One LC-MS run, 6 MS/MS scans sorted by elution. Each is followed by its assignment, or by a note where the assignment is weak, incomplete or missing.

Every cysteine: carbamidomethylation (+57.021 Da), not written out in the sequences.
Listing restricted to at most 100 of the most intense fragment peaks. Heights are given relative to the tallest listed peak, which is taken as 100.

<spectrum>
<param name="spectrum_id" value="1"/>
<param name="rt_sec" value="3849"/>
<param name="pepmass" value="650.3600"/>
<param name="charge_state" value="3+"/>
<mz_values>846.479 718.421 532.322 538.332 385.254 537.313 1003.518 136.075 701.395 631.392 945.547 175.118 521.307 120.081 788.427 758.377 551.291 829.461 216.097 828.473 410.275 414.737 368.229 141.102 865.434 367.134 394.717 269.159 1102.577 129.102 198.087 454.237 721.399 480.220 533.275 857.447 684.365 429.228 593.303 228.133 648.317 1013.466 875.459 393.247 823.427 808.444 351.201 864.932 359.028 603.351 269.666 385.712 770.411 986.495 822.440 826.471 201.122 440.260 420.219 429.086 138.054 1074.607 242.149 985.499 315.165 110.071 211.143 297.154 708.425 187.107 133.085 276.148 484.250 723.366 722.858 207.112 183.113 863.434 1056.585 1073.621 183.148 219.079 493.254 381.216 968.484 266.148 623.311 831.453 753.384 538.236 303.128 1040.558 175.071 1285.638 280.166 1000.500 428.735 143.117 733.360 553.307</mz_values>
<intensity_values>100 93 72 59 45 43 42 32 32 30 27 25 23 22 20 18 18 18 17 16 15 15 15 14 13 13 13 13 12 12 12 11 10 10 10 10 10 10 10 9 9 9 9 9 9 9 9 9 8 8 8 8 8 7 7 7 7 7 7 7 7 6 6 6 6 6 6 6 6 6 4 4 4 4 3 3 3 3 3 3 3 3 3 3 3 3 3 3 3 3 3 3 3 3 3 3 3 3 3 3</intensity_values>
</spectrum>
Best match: (ac)-VGVIQYSSQVQSVFPLR
Confidence: 0.90
PTMs: acetylation on the N-terminus
Molecular formula: C89H141N23O26
Protein: Matrilin-4 (MATN4, O95460)
Stretches of unproven order: V1-Q9, P15-L16
Identified fragments:
| m/z | ion |
|---|---|
| 120.081 | imm F |
| 136.075 | imm Y |
| 175.071 | internal SS |
| 175.118 | y1 |
| 183.148 | internal PL-CO |
| 187.107 | internal SV |
| 198.087 | internal SQ-H2O |
| 211.143 | internal PL |
| 216.097 | internal SQ |
| 228.133 | internal QV |
| 242.149 | internal IQ |
| 280.166 | b3-H2O |
| 297.154 | internal SQV-H2O |
| 303.128 | internal SSQ |
| 315.165 | internal SQV |
| 351.201 | y6-NH3²⁺ |
| 368.229 | y3-NH3 |
| 385.254 | y3 |
| 393.247 | b4-H2O |
| 414.737 | y7-H2O²⁺ |
| 521.307 | b5-H2O |
| 532.322 | y4 |
| 631.392 | y5 |
| 684.365 | b6-H2O |
| 701.395 | y6-NH3 |
| 718.421 | y6 |
| 828.473 | y7-H2O |
| 829.461 | y7-NH3 |
| 846.479 | y7 |
| 945.547 | y8 |
| 986.495 | b9-H2O |
| 1056.585 | y9-NH3 |

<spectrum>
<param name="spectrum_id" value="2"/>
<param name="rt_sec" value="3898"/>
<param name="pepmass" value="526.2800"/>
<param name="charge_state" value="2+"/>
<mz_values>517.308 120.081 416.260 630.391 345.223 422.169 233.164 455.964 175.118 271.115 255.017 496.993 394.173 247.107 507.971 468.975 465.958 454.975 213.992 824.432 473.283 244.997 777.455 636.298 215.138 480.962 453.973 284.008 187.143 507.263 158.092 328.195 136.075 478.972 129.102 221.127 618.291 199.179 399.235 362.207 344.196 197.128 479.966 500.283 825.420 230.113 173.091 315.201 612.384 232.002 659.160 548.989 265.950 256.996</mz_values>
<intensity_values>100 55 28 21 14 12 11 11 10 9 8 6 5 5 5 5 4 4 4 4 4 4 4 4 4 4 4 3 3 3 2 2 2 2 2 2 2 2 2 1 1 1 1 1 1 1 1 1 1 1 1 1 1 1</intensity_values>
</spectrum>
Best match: (pyro)-QYFITAGLR
Confidence: 0.99
PTMs: cyclisation to pyroglutamate on the N-terminus
Molecular formula: C50H74N12O13
Protein: WD repeat-containing protein 76 (WDR76, Q9H967)
Stretches of unproven order: Q1-Y2, G7-L8
Identified fragments:
| m/z | ion |
|---|---|
| 120.081 | imm F |
| 136.075 | imm Y |
| 158.092 | y1-NH3 |
| 173.091 | internal TA |
| 175.118 | y1 |
| 187.143 | internal IT-CO |
| 197.128 | internal IT-H2O |
| 215.138 | internal IT |
| 230.113 | internal TAG |
| 247.107 | a2 |
| 328.195 | y3-NH3 |
| 344.196 | internal FIT-H2O |
| 345.223 | y3 |
| 362.207 | internal FIT |
| 394.173 | a3 |
| 399.235 | y4-NH3 |
| 416.260 | y4 |
| 422.169 | b3 |
| 500.283 | y5-NH3 |
| 517.308 | y5 |
| 612.384 | y6-H2O |
| 618.291 | b5-H2O |
| 630.391 | y6 |
| 636.298 | b5 |
| 777.455 | y7 |

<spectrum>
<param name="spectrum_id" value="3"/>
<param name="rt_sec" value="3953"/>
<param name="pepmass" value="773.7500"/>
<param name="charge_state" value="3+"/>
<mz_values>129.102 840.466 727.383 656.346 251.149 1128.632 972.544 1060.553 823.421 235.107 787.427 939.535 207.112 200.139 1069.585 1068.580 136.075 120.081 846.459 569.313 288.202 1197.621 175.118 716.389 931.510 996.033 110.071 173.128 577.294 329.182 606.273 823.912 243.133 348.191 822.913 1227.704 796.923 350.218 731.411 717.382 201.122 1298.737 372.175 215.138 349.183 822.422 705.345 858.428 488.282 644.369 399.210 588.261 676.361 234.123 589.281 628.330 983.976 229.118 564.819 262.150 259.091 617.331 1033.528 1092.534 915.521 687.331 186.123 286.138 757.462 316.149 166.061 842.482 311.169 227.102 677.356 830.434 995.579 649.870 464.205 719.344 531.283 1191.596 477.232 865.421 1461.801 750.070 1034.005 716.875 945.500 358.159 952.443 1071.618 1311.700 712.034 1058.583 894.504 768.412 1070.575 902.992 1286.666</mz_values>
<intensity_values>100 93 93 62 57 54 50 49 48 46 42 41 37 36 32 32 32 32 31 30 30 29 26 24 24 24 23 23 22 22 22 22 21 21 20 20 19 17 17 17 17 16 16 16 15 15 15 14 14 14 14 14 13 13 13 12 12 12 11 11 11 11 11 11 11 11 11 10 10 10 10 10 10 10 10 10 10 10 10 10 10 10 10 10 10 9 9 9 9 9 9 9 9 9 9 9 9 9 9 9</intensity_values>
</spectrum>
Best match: AKEEGIVMYAVGVGKAVEAELR
Confidence: 0.99
PTMs: none
Molecular formula: C102H171N27O32S
Protein: Matrilin-4 (MATN4, O95460)
Stretches of unproven order: V17-E18, A19-E20
Identified fragments:
| m/z | ion |
|---|---|
| 136.075 | imm Y |
| 175.118 | y1 |
| 200.139 | b2 |
| 288.202 | y2 |
| 311.169 | b3-H2O |
| 329.182 | b3 |
| 488.282 | y4 |
| 564.819 | y11²⁺ |
| 628.330 | b6 |
| 649.870 | y13²⁺ |
| 716.389 | y6 |
| 731.411 | y14²⁺ |
| 750.070 | y21³⁺ |
| 787.427 | y7 |
| 796.923 | y15²⁺ |
| 846.459 | y16²⁺ |
| 858.428 | b8 |
| 902.992 | y17²⁺ |
| 915.521 | y8 |
| 931.510 | y18²⁺ |
| 972.544 | y9 |
| 996.033 | y19²⁺ |
| 1060.553 | y20²⁺ |
| 1071.618 | y10 |
| 1092.534 | b10 |
| 1128.632 | y11 |
| 1191.596 | b11 |
| 1227.704 | y12 |
| 1298.737 | y13 |
| 1461.801 | y14 |

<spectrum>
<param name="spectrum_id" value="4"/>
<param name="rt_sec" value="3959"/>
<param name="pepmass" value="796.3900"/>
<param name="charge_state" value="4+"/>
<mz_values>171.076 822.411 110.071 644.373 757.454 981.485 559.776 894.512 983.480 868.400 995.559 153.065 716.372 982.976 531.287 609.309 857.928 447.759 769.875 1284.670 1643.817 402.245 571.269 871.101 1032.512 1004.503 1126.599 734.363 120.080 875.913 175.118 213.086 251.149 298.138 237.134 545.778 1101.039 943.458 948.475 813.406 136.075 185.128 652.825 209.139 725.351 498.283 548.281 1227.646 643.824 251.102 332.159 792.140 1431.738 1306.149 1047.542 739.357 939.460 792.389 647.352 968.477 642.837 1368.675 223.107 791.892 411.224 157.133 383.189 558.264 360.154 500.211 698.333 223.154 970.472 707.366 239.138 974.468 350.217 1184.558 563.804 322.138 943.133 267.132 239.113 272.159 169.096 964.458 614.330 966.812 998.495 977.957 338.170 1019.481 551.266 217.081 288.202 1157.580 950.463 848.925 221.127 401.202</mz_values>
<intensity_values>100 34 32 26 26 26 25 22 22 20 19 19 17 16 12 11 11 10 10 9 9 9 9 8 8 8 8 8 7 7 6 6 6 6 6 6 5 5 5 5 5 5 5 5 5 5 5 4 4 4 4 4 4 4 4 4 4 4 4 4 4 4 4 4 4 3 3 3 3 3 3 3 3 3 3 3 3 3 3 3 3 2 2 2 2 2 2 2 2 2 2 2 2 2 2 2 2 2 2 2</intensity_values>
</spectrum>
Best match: (ac)-EIASEPAELHVSYAPDFGTMTHLLENLR
Confidence: 0.99
PTMs: acetylation on the N-terminus
Molecular formula: C141H216N36O46S
Protein: Matrilin-4 (MATN4, O95460)
Stretches of unproven order: S4-E5, P6-E8, P15-D16
Identified fragments:
| m/z | ion |
|---|---|
| 110.071 | imm H |
| 120.080 | imm F |
| 136.075 | imm Y |
| 157.133 | internal IA-CO |
| 169.096 | internal PA |
| 175.118 | y1 |
| 185.128 | internal IA |
| 209.139 | internal HV-CO |
| 213.086 | internal PD |
| 217.081 | internal SE |
| 223.107 | internal SY-CO |
| 223.154 | internal LH-CO |
| 237.134 | internal HV |
| 239.113 | internal TH |
| 251.102 | internal SY |
| 251.149 | internal LH |
| 267.132 | b2-H2O |
| 272.159 | internal IAS |
| 288.202 | y2 |
| 298.138 | internal EPA |
| 322.138 | internal SYA |
| 332.159 | internal YAP |
| 338.170 | b3-H2O |
| 350.217 | internal LHV |
| 360.154 | internal PDF |
| 401.202 | internal IASE |
| 402.245 | y3 |
| 411.224 | internal PAEL |
| 447.759 | y7²⁺ |
| 498.283 | y8²⁺ |
| 531.287 | y4 |
| 548.281 | internal PAELH |
| 551.266 | b10-H2O²⁺ |
| 563.804 | y9²⁺ |
| 614.330 | y10²⁺ |
| 642.837 | y11²⁺ |
| 644.373 | y5 |
| 647.352 | internal PAELHV |
| 707.366 | y12-H2O²⁺ |
| 716.372 | y12²⁺ |
| 725.351 | y26⁴⁺ |
| 734.363 | y19³⁺ |
| 757.454 | y6 |
| 791.892 | precursor-H2O⁴⁺ |
| 792.140 | precursor-NH3⁴⁺ |
| 792.389 | precursor-NH3⁴⁺ isotope |
| 813.406 | y14-H2O²⁺ |
| 822.411 | y14²⁺ |
| 848.925 | y15-H2O²⁺ |
| 857.928 | y15²⁺ |
| 871.101 | y23³⁺ |
| 894.512 | y7 |
| 939.460 | y16²⁺ |
| 943.133 | y25³⁺ |
| 964.458 | b9-H2O |
| 966.812 | y26³⁺ |
| 974.468 | y17-NH3²⁺ |
| 982.976 | y17²⁺ |
| 983.480 | y17²⁺ isotope |
| 995.559 | y8 |
| 1004.503 | y27³⁺ |
| 1032.512 | y18²⁺ |
| 1101.039 | y19²⁺ |
| 1126.599 | y9 |
| 1157.580 | y20²⁺ |
| 1227.646 | y10 |
| 1284.670 | y11 |
| 1306.149 | y23²⁺ |
| 1431.738 | y12 |
| 1643.817 | y14 |

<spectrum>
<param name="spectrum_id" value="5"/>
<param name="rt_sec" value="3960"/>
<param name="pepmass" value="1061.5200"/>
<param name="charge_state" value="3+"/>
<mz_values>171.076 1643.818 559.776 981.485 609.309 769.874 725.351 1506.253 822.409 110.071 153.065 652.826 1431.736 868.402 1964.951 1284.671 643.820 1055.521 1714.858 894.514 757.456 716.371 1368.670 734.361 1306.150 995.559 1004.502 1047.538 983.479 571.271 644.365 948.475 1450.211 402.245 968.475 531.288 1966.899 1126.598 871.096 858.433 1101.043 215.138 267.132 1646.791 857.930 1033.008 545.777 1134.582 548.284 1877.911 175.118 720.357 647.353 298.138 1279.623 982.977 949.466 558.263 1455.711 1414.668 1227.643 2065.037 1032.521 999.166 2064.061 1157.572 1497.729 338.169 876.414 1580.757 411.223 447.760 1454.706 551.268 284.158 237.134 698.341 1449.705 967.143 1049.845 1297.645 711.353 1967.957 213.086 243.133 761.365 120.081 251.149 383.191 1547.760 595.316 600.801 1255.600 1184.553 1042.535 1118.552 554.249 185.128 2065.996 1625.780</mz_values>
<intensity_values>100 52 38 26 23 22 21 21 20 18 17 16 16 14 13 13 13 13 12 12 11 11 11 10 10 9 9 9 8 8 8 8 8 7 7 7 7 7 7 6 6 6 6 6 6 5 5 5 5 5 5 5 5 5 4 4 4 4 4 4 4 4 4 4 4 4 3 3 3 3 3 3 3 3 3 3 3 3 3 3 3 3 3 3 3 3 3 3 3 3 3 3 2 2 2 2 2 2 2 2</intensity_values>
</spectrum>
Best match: (ac)-EIASEPAELHVSYAPDFGTMTHLLENLR
Confidence: 0.99
PTMs: acetylation on the N-terminus
Molecular formula: C141H216N36O46S
Protein: Matrilin-4 (MATN4, O95460)
Stretches of unproven order: A3-E5, P6-E8, P15-D16, N26-L27
Identified fragments:
| m/z | ion |
|---|---|
| 110.071 | imm H |
| 120.081 | imm F |
| 175.118 | y1 |
| 267.132 | b2-H2O |
| 298.138 | internal EPA |
| 338.169 | b3-H2O |
| 402.245 | y3 |
| 411.223 | internal PAEL |
| 447.760 | y7²⁺ |
| 531.288 | y4 |
| 548.284 | internal PAELH |
| 551.268 | b10-H2O²⁺ |
| 554.249 | b5-H2O |
| 600.801 | b11-H2O²⁺ |
| 644.365 | y5 |
| 647.353 | internal PAELHV |
| 716.371 | y12²⁺ |
| 757.456 | y6 |
| 761.365 | b14-H2O²⁺ |
| 822.409 | y14²⁺ |
| 857.930 | y15²⁺ |
| 858.433 | y15²⁺ isotope |
| 876.414 | b16²⁺ |
| 894.514 | y7 |
| 982.977 | y17²⁺ |
| 983.479 | y17²⁺ isotope |
| 995.559 | y8 |
| 1004.502 | y27³⁺ |
| 1032.521 | y18²⁺ |
| 1055.521 | precursor-H2O³⁺ |
| 1101.043 | y19²⁺ |
| 1126.598 | y9 |
| 1157.572 | y20²⁺ |
| 1227.643 | y10 |
| 1284.671 | y11 |
| 1297.645 | y23-NH3²⁺ |
| 1306.150 | y23²⁺ |
| 1431.736 | y12 |
| 1449.705 | y26²⁺ |
| 1450.211 | y26²⁺ isotope |
| 1497.729 | y27-NH3²⁺ |
| 1506.253 | y27²⁺ |
| 1643.818 | y14 |
| 1714.858 | y15 |
| 1877.911 | y16 |
| 1964.951 | y17 |

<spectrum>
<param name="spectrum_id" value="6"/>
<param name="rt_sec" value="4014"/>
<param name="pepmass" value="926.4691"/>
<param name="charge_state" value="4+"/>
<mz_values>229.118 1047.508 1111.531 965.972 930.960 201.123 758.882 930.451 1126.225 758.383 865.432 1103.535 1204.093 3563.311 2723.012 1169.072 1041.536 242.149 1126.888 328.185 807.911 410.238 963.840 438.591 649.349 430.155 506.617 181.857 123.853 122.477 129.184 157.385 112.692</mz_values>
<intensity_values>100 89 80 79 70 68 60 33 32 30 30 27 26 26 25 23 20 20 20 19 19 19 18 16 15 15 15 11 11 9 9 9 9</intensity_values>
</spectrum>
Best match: DLVPLAQGTMTGLAIQYAMNVAFSVAEGARPPEER
Confidence: 0.60
Next best: another sequence or form, probability 0.40
Identified fragments:
| m/z | ion |
|---|---|
| 201.123 | a2 |
| 229.118 | b2 |
| 242.149 | internal IQ |
| 328.185 | b3 |
| 410.238 | internal PLAQ |
| 758.383 | y14²⁺ |
| 807.911 | y15²⁺ |
| 930.451 | y17²⁺ |
| 930.960 | y17²⁺ isotope |
| 965.972 | y18²⁺ |
| 1047.508 | y19²⁺ |
| 1111.531 | y10 |

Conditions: Sample organism: Homo sapiens. Protein digestion was performed with trypsin. Fragmentation was carried out by HCD.